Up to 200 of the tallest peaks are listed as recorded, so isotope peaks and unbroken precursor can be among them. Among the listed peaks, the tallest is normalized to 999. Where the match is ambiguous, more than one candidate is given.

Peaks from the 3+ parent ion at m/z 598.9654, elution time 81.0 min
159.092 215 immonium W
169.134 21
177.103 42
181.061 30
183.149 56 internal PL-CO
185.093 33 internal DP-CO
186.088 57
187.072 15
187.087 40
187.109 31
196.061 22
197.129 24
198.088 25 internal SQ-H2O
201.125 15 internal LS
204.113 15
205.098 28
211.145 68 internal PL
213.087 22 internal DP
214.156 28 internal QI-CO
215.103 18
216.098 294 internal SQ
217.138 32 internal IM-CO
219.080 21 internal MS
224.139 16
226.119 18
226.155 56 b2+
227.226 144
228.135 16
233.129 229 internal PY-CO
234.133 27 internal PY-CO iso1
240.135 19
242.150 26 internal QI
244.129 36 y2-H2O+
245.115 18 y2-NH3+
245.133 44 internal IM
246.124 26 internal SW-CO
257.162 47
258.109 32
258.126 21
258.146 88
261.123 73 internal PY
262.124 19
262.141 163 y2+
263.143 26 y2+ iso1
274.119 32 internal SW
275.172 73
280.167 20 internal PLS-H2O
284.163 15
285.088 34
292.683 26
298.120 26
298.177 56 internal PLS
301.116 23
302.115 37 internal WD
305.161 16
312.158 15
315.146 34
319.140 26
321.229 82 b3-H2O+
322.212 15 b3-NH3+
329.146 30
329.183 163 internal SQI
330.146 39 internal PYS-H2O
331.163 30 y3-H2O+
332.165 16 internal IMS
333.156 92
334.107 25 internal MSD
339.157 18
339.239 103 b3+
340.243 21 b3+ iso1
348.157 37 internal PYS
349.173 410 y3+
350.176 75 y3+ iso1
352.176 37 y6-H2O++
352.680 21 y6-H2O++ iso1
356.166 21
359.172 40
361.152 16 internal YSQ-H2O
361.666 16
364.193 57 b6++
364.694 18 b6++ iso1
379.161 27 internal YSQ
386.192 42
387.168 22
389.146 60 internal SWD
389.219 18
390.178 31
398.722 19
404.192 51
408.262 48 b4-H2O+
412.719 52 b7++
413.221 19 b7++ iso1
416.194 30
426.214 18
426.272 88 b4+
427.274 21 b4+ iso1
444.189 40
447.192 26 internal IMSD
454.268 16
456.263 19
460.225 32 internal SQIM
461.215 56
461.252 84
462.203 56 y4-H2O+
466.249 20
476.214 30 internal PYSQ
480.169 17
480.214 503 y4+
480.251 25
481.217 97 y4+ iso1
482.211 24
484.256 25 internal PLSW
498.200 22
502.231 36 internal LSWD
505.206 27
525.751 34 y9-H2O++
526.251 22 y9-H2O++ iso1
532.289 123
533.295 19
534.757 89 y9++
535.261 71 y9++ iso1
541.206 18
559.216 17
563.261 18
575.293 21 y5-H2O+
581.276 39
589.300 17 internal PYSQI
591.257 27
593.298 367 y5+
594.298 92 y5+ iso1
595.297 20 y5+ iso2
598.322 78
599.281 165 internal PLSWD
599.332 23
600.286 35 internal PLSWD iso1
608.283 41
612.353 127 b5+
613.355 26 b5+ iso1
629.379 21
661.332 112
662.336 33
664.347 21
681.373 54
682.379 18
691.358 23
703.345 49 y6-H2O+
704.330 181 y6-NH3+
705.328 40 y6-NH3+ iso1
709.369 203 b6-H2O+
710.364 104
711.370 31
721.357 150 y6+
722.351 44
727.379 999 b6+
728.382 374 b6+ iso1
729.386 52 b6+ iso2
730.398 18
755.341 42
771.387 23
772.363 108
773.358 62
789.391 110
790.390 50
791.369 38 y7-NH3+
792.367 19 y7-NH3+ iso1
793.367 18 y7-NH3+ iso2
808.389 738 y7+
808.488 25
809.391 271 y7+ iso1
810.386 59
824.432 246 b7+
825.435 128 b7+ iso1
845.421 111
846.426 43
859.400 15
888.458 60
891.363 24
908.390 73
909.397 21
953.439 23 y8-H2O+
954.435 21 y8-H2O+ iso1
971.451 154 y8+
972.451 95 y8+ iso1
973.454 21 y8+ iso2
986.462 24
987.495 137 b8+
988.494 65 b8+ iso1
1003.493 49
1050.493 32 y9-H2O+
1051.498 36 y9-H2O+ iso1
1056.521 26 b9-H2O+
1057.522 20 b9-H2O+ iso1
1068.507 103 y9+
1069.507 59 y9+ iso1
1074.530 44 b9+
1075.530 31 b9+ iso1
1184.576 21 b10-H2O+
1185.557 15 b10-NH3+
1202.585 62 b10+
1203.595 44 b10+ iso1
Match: KPLSWDPYSQIMSDK, confident, 99%
Chemical formula: C81H123N19O25S
Intensity explained: 72%
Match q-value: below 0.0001
Protein: PAT1 homolog 2 (patl2, E7FAC4)
Location: 348-362
Species: Danio rerio
Neutral mass: 1793.874 Da

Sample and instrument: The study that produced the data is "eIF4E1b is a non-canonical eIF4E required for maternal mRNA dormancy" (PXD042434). Sampled organism(s): Danio rerio. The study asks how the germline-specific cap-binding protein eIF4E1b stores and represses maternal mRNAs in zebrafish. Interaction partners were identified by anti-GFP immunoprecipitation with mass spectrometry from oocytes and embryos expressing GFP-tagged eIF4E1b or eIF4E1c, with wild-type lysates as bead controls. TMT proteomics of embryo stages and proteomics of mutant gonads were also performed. The peptides come from proteins digested with trypsin. Peptides were fragmented with HCD.